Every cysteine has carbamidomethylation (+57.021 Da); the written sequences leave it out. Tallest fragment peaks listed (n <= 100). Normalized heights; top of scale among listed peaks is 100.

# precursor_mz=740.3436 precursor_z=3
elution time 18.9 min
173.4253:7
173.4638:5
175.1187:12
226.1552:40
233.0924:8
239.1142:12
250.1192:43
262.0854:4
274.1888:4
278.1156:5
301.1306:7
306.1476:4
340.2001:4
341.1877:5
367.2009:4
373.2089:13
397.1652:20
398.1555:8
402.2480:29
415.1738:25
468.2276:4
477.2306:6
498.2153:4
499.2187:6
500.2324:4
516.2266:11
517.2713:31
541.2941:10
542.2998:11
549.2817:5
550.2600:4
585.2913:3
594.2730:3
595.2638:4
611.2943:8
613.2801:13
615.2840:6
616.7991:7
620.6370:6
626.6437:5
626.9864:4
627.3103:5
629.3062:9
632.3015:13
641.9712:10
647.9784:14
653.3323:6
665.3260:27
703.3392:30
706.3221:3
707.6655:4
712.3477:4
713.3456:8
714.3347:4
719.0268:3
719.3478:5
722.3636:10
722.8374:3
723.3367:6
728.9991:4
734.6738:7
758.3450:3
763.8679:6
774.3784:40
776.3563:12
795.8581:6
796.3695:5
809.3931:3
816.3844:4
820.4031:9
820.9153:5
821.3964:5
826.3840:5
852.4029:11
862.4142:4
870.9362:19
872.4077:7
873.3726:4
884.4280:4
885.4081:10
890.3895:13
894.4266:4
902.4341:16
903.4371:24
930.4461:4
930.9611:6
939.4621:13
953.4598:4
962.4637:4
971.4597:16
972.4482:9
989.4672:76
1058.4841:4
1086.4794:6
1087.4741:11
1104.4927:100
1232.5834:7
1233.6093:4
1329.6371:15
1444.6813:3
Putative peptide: NYHTLM(ox)NPKDSQAADDQVR
Confidence in the match: almost certain
Mods: oxidation on M6
Monoisotopic mass: 2218.0073 Da
Matched intensity: 72%
Protein's organism: Fusobacterium nucleatum
Measured neutral mass: 2218.009 Da
Peak assignments:
- 175.12: y1+
- 226.16: int. PK
- 239.11: int. HT
- 250.12: a2+
- 262.09: int. M(ox)N
- 274.19: y2+
- 278.12: b2+
- 301.13: int. YH
- 306.15: b5-H2O++
- 340.20: int. NPK
- 397.17: b3-H2O+
- 402.25: y3+
- 415.17: b3+
- 498.22: b4-H2O+
- 516.23: b4+
- 517.27: y4+
- 611.29: b5-H2O+
- 615.28: y5-NH3+
- 616.80: y11++
- 627.31: int. PKDSQA
- 629.31: b5+
- 632.30: y5+
- 647.98: y17+++
- 665.33: y12++
- 703.34: y6+
- 712.35: b6-CH4SO+
- 713.35: y13-H2O++
- 714.33: b12-H2O++
- 723.34: b12++
- 734.67: precursor-NH3+++
- 763.87: y14-CH4SO++
- 774.38: y7+
- 795.86: y14++
- 820.40: y15-CH4SO++
- 826.38: b7-CH4SO+
- 852.40: y15++
- 884.43: y8-H2O+
- 885.41: y8-NH3+
- 890.39: b7+
- 894.43: y16-NH3++
- 902.43: y8+
- 939.46: y17-CH4SO++
- 962.46: y17-H2O++
- 971.46: y17++
- 972.45: y9-NH3+
- 989.47: y9+
- 1086.48: y10-H2O+
- 1087.47: y10-NH3+
- 1104.49: y10+
- 1232.58: y11+
- 1329.64: y12+

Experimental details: The sample derives from Fusobacterium nucleatum subsp. nucleatum ATCC 23726. Sample details: strain: ATCC 23726. Proteolysis: trypsin. Instrument = Orbitrap Fusion; fragmentation = HCD.